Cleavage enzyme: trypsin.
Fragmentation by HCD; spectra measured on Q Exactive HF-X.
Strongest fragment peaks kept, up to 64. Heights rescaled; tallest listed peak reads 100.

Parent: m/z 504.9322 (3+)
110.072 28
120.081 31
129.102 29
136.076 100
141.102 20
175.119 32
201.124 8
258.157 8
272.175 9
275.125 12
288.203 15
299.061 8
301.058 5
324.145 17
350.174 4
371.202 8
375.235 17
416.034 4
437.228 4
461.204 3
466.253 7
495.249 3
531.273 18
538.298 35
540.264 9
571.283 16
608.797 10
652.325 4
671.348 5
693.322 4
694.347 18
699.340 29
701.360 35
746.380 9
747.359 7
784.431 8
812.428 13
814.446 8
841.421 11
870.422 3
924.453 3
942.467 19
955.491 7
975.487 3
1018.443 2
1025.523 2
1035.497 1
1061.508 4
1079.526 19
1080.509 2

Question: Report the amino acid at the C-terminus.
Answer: Arginine, symbol R.

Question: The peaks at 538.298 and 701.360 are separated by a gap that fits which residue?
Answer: The difference is 163.062, which corresponds to tyrosine (Y), residue mass 163.063.

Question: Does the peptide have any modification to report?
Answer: No, none to report.

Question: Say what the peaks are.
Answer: 175.12 [y1] | 375.24 [y3] | 538.30 [y4] | 701.36 [y5] | 814.45 [y6] | 258.16 [b2] | 571.28 [b5] | 699.34 [b6] | 350.17 [b6^2] | 812.43 [b7] | 975.49 [b8] | 671.35 [a6] | 784.43 [a7] | 201.12 [int LS] | 136.08 [imm(Y)]

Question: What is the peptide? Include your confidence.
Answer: TRPSEQLYYLSR
Conf.: confident, 99%

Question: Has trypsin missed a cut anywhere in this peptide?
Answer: Count: 0.

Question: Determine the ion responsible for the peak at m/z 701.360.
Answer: For m/z 701.360, the assignment is y5: the last 5 residues (YYLSR), charge 1+.